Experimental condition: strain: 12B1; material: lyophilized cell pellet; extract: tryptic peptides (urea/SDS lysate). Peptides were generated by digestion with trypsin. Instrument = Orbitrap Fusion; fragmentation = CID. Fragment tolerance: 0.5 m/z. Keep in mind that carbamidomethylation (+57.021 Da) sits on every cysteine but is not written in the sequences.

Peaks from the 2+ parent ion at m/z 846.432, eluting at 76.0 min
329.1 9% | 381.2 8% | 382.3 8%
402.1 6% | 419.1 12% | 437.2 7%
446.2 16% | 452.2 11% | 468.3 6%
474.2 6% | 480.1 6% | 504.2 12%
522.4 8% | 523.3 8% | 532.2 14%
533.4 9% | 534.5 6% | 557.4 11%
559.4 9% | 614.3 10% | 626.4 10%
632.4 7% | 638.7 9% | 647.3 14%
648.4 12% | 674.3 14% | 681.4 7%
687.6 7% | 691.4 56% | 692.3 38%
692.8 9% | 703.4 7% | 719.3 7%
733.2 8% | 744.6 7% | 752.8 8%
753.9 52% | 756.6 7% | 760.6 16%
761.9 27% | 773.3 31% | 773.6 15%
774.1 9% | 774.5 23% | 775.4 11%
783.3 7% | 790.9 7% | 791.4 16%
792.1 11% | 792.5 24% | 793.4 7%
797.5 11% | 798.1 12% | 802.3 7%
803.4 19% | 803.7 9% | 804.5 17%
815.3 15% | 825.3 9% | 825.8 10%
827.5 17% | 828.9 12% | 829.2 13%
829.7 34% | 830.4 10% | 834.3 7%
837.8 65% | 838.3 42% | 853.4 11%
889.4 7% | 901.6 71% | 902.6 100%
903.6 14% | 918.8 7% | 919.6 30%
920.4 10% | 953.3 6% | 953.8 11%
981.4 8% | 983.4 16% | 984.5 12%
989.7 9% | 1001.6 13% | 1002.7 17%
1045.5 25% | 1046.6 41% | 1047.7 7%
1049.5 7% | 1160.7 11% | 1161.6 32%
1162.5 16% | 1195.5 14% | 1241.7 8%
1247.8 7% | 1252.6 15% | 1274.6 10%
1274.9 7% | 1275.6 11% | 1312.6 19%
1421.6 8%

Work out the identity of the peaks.
381.2 → y3+
402.1 → b4-NH3+
419.1 → b4+
452.2 → y4+
504.2 → a5+
523.3 → y5+
532.2 → b5+
647.3 → b6+
674.3 → y7-NH3+
691.4 → y7+
773.3 → b8-H2O+
791.4 → b8+
804.5 → y8+
837.8 → prec-H2O++
838.3 → prec-NH3++
901.6 → y9+
1001.6 → b10+
1045.5 → y11+
1160.7 → y12+

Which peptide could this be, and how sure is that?
VATM(ox)LDGSPLPAAAYAK (99%)

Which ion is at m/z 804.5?
It is y8+ at m/z 804.5: the last 8 residues (LPAAAYAK), charge 1+.

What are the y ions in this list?
y3, y4, y5, y7, y8, y9, y11 and y12.